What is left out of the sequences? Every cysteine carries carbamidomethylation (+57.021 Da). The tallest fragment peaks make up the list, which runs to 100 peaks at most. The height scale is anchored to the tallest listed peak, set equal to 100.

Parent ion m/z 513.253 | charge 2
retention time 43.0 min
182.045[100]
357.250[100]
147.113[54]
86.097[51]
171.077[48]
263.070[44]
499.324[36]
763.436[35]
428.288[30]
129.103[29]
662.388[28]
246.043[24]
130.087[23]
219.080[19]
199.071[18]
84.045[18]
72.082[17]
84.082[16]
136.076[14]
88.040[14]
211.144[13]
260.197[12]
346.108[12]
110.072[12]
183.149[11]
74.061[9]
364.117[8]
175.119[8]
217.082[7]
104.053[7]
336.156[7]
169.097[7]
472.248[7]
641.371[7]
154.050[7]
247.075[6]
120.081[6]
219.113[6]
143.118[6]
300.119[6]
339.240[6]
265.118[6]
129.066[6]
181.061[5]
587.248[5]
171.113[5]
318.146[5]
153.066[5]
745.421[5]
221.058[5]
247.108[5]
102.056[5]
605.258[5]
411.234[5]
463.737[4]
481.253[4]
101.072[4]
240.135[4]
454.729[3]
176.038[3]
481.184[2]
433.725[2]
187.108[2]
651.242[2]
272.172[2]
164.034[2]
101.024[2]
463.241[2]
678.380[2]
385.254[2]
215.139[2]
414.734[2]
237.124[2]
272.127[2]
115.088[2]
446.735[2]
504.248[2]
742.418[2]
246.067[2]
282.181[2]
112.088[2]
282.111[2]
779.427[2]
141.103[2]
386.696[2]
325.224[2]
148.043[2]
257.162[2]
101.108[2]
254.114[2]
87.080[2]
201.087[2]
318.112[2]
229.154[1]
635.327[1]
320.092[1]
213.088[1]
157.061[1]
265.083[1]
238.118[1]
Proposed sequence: DM(ox)TYAAPLK
Estimated confidence: almost certain, 99%
PTMs: oxidation on M2
Formula: C45H72N10O15S
Theoretical neutral mass: 1024.4899 Da
Explained intensity: 61%
Bond coverage: 7 of 8
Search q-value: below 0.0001
Protein: DNA-directed RNA polymerase subunit beta (rpoB, A1B015)
Taxon: Paracoccus denitrificans
Order taken from the database: D1-M2
Fragment annotation:
| m/z | ion |
|---|---|
| 147.113 | y(1) |
| 260.197 | y(2) |
| 357.250 | y(3) |
| 428.288 | y(4) |
| 499.324 | y(5) |
| 662.388 | y(6) |
| 763.436 | y(7) |
| 263.070 | b(2) |
| 364.117 | b(3) |
| 129.103 | y(1)-H2O |
| 130.087 | y(1)-NH3 |
| 339.240 | y(3)-H2O |
| 745.421 | y(7)-H2O |
| 446.735 | y(8)-H2O²⁺ |
| 199.071 | b(2)-CH4SO |
| 300.119 | b(3)-CH4SO |
| 346.108 | b(3)-H2O |
| 605.258 | b(6)-CH4SO |
| 651.242 | b(6)-H2O |
| 88.040 | a(1) |
| 481.253 | p-CH4SO²⁺ |
| 504.248 | p-H2O²⁺ |
| 141.103 | internal AP-CO |
| 169.097 | internal AP |
| 183.149 | internal PL-CO |
| 211.144 | internal PL |
| 237.124 | internal TY-CO |
| 240.135 | internal AAP |
| 247.108 | internal TY-H2O |
| 265.118 | internal TY |
| 282.181 | internal APL |
| 318.146 | internal TYA-H2O |
| 336.156 | internal TYA |
| 74.061 | Imm-T |
| 84.082 | Imm-K-NH3 |
| 86.097 | Imm-L/I |
| 101.108 | Imm-K |
| 104.053 | Imm-M |
| 136.076 | Imm-Y |

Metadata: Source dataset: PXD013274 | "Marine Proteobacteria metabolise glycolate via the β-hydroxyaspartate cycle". Sample organism: Paracoccus denitrificans PD1222. Experimental condition: strain: PD1222; material: cells; time: mid-exponential phase; extract: SDS lysate, tryptic peptides (SP3). The digesting enzyme was trypsin. The peptides were measured on Q Exactive.